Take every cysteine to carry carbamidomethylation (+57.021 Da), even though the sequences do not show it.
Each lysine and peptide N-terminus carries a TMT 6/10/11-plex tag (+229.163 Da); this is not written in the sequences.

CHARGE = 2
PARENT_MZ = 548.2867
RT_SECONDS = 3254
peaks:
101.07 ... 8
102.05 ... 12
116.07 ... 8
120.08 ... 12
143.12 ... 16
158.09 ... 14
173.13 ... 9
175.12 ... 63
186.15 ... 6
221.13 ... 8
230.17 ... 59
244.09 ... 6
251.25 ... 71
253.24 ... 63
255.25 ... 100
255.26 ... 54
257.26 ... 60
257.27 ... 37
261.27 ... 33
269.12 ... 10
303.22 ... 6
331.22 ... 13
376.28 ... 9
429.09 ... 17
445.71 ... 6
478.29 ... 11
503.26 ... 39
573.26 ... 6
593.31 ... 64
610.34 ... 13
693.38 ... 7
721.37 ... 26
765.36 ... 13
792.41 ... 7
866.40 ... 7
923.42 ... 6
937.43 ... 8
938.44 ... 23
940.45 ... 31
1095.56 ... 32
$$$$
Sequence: TFDQAER
Match probability: 99%
Runners-up: nothing close
Formula: C44[13C]4H75N12[15N]O16
Calculated mass: 1094.5559 Da
Neutral mass: 1094.559 Da
Fragment ions: y1 at 175.12 | y4 at 503.26 | y6 at 765.36 | b1 at 331.22 | b2 at 478.29 | b3 at 593.31 | b4 at 721.37 | b5 at 792.41 | y1-NH3 at 158.09 | a1 at 303.22 | a4 at 693.38 | precursor at 1095.56 | imm. Q at 101.07 | imm. E at 102.05 | imm. F at 120.08 | intact tag at 230.17

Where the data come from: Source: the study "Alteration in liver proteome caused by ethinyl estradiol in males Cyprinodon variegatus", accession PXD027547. The sample is from Cyprinodon variegatus. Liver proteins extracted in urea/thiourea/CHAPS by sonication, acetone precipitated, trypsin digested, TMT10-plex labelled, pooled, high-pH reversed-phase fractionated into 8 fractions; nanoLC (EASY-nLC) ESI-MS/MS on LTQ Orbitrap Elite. Experimental condition: run type: fraction series; material: liver; sex: male; TMT mix: 5 ethinyl estradiol 100 ng/L pools and 5 solvent control (DMSO) pools; time: 7 days exposure. The protease here was trypsin. The instrument in this experiment was LTQ Orbitrap Elite.